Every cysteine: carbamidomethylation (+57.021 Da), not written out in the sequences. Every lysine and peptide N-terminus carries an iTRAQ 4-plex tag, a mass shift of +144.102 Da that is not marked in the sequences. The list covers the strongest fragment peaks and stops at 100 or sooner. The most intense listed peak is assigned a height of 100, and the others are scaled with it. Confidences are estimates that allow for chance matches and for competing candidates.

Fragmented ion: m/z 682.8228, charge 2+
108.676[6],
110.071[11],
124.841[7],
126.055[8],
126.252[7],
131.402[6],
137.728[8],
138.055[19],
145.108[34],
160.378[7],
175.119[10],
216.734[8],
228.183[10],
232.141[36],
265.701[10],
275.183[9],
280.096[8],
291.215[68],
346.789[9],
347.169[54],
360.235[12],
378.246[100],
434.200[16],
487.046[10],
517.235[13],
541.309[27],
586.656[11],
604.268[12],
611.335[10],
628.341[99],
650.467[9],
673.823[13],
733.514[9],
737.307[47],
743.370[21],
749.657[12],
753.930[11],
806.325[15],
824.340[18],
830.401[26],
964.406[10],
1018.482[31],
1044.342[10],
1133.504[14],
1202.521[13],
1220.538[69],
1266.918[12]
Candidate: SDSTSDSYSK
Confidence in the match: 99%
Bonds covered: 9 of 9 | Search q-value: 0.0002 | From protein: Cylicin-1 (Cylc1, A0A1B0GR13) | Protein positions: 515-524 | Measured neutral mass: 1363.631 Da | Cleavage: one end was not made by the enzyme
Fragment annotation: [(145.108, "tag ion"), (232.141, "b1"), (291.215, "y1"), (347.169, "b2"), (360.235, "y2-H2O"), (378.246, "y2"), (434.200, "b3"), (517.235, "b4-H2O"), (541.309, "y3"), (604.268, "b5-H2O"), (628.341, "y4"), (673.823, "prec-H2O^2+"), (737.307, "b6"), (743.370, "y5"), (806.325, "b7-H2O"), (824.340, "b7"), (830.401, "y6"), (1018.482, "y8"), (1133.504, "y9")]

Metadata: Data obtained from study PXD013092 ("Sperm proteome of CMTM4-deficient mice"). Species: Mus musculus. Proteolytic enzyme: trypsin. Spectra were acquired on Q Exactive.